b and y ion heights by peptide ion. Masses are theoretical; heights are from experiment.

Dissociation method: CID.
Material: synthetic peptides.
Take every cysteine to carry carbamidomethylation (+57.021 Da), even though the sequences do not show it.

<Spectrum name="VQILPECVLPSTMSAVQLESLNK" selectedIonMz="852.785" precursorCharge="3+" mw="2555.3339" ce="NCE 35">
<mz>261.156 295.661 341.218 352.203 374.240 416.232 454.302 461.272 501.285 544.801 551.355 590.314 610.321 660.845 680.398 703.398 704.361 752.887 809.429 831.457 840.428 858.964 930.525 939.497 1001.563 1003.500 1052.027 1052.581 1088.595 1108.569 1149.634 1165.111 1219.635 1229.140 1236.666 1320.683 1337.713 1407.715 1468.754 1504.768 1626.823 1725.891</mz>
<i>5 1 14 4 4 2 19 31 3 4 6 24 7 27 9 19 16 30 34 73 37 2 23 23 12 6 35 100 11 18 14 16 8 5 6 4 4 2 3 7 2 2</i>
<ion>"y2" "y5^2+" "b3" "y6^2+" "y3" "y7^2+" "b4" "y4" "y9^2+" "y10^2+" "b5" "y5" "y11^2+" "y12^2+" "b6" "y6" "y13^2+" "y14^2+" "y15^2+" "y7" "b7" "y16^2+" "y8" "b8" "y9" "y18^2+" "y19^2+" "b9" "y10" "y20^2+" "b10" "y21^2+" "y11" "y22^2+" "b11" "y12" "b12" "y13" "b13" "y14" "b15" "b16"</ion>
</Spectrum>

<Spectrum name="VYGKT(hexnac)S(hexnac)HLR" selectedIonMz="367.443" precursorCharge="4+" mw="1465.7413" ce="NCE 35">
<mz>263.139 288.203 358.190 393.856 402.210 448.255 456.565 521.751</mz>
<i>17 3 2 1 52 88 100 2</i>
<ion>"b2" "y2" "y4^2+" "b7^3+" "y7^3+" "b4" "y8^3+" "b6^2+"</ion>
</Spectrum>

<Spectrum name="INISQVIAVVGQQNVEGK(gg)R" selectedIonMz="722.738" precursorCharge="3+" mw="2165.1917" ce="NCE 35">
<mz>228.134 341.218 428.250 474.278 556.309 565.289 603.321 614.823 655.377 664.357 699.876 702.389 756.418 768.461 805.952 816.432 839.499 869.982 913.498 938.567 944.491 1027.061 1037.635 1129.571 1228.639</mz>
<i>7 4 2 4 3 4 5 9 4 4 7 2 26 2 12 4 2 9 100 2 2 7 2 3 1</i>
<ion>"b2" "b3" "b4" "y3" "b5" "y9^2+" "y4" "y10^2+" "b6" "y11^2+" "y12^2+" "y5" "y13^2+" "b7" "y14^2+" "y6" "b8" "y15^2+" "y16^2+" "b9" "y7" "y18^2+" "b10" "y9" "y10"</ion>
</Spectrum>

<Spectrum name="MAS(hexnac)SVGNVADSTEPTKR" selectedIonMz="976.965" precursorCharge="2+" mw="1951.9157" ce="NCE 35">
<mz>501.314 818.437 875.926 933.464 1004.501 1274.634 1750.845</mz>
<i>2 5 100 2 3 3 3</i>
<ion>"y4" "y7" "y15^2+" "y8" "y9" "y12" "y15"</ion>
</Spectrum>

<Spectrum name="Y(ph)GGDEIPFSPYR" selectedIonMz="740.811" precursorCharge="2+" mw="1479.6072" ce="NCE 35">
<mz>301.058 338.182 358.080 435.235 473.107 504.761 522.267 562.275 590.785 602.149 619.296 669.336 715.233 766.388 812.286 879.472 959.355 1008.515 1046.387 1123.542 1237.585 1306.503</mz>
<i>2 1 1 13 4 1 9 1 3 11 3 6 50 100 5 5 6 2 9 2 1 3</i>
<ion>"b2" "y2" "b3" "y3" "b4" "y8^2+" "y4" "y9^2+" "y10^2+" "b5" "y11^2+" "y5" "b6" "y6" "b7" "y7" "b8" "y8" "b9" "y9" "y11" "b11"</ion>
</Spectrum>

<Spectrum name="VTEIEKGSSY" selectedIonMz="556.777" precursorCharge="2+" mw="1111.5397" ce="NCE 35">
<mz>182.081 201.123 269.113 330.166 356.145 413.167 422.724 443.250 456.719 466.240 507.243 541.262 572.293 670.304 700.388 757.409 783.388 844.441 912.431 931.473 1013.479</mz>
<i>16 25 18 14 2 5 1 25 43 45 21 22 9 60 8 2 50 24 100 31 9</i>
<ion>"y1" "b2" "y2" "b3" "y3" "y4" "b8^2+" "b4" "y8^2+" "b9^2+" "y9^2+" "y5" "b5" "y6" "b6" "b7" "y7" "b8" "y8" "b9" "y9"</ion>
</Spectrum>

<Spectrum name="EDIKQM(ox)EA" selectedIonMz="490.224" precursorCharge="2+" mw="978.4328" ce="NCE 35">
<mz>219.098 245.077 358.161 366.133 368.189 445.700 614.314 622.286 735.371 761.350</mz>
<i>21 16 16 26 16 79 5 100 11 11</i>
<ion>"y2" "b2" "b3" "y3" "y6^2+" "b7^2+" "b5" "y5" "y6" "b6"</ion>
</Spectrum>

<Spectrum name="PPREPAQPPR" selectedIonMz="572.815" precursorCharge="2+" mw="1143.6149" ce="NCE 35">
<mz>175.119 195.113 272.172 324.677 333.190 351.214 369.224 388.706 437.233 475.762 480.257 485.759 497.283 524.288 648.346 665.373 776.405 794.416 873.458 950.517 970.510</mz>
<i>6 3 9 3 9 19 31 9 6 100 28 12 6 62 9 81 75 41 3 6 16</i>
<ion>"y1" "b2" "y2" "b6^2+" "y6^2+" "b3" "y3" "b7^2+" "b8^2+" "y8^2+" "b4" "b9^2+" "y4" "y9^2+" "b6" "y6" "b7" "y7" "b8" "y8" "b9"</ion>
</Spectrum>

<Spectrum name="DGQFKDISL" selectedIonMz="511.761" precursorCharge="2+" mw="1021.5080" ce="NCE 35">
<mz>173.056 219.134 301.114 332.218 402.698 425.737 446.214 447.245 448.183 454.248 575.340 576.278 691.305 722.408 804.389 850.467 891.421</mz>
<i>9 58 17 2 1 21 43 4 20 3 27 12 5 56 100 1 69</i>
<ion>"b2" "y2" "b3" "y3" "b7^2+" "y7^2+" "b8^2+" "y4" "b4" "y8^2+" "y5" "b5" "b6" "y6" "b7" "y7" "b8"</ion>
</Spectrum>

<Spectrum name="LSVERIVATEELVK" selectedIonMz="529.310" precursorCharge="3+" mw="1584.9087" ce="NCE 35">
<mz>201.123 349.713 359.703 395.221 399.248 429.234 434.766 444.755 485.290 488.308 501.298 549.811 579.348 585.336 614.333 617.350 643.869 670.875 693.404 698.420 718.398 720.409 736.920 789.435 797.488 868.525 888.504</mz>
<i>11 7 5 4 19 1 8 3 3 4 2 1 5 4 1 7 21 6 100 15 20 6 44 50 6 3 4</i>
<ion>"b2" "b6^2+" "y6^2+" "y7^2+" "b7^2+" "b4" "b8^2+" "y8^2+" "b9^2+" "y4" "y9^2+" "b10^2+" "y10^2+" "b5" "b11^2+" "y5" "y11^2+" "b12^2+" "y12^2+" "b6" "y6" "b13^2+" "y13^2+" "y7" "b7" "b8" "y8"</ion>
</Spectrum>

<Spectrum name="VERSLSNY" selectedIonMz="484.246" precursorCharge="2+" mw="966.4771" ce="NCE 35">
<mz>182.081 229.118 236.629 293.171 296.124 336.687 370.190 383.156 385.219 393.709 434.712 472.251 496.240 583.272 585.336 672.367 739.373 786.410 868.416</mz>
<i>97 14 5 10 26 9 7 47 81 76 5 38 5 14 62 64 40 100 7</i>
<ion>"y1" "b2" "b4^2+" "b5^2+" "y2" "b6^2+" "y6^2+" "y3" "b3" "b7^2+" "y7^2+" "b4" "y4" "y5" "b5" "b6" "y6" "b7" "y7"</ion>
</Spectrum>

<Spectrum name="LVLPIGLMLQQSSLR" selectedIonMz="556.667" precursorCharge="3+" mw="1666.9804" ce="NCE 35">
<mz>175.119 213.160 288.203 295.666 326.244 359.696 375.235 416.238 423.297 462.267 481.758 536.381 538.300 566.811 590.326 593.402 623.353 671.879 706.486 718.384 728.421 777.955 831.468 837.527 950.611 962.509 1078.669</mz>
<i>4 8 5 2 9 5 11 12 2 19 100 13 41 7 21 9 2 22 51 14 46 2 4 14 3 2 2</i>
<ion>"y1" "b2" "y2" "y5^2+" "b3" "y6^2+" "y3" "y7^2+" "b4" "y4" "y8^2+" "b5" "y9^2+" "y10^2+" "y5" "b6" "y11^2+" "y12^2+" "b7" "y6" "y13^2+" "y14^2+" "y7" "b8" "b9" "y8" "b10"</ion>
</Spectrum>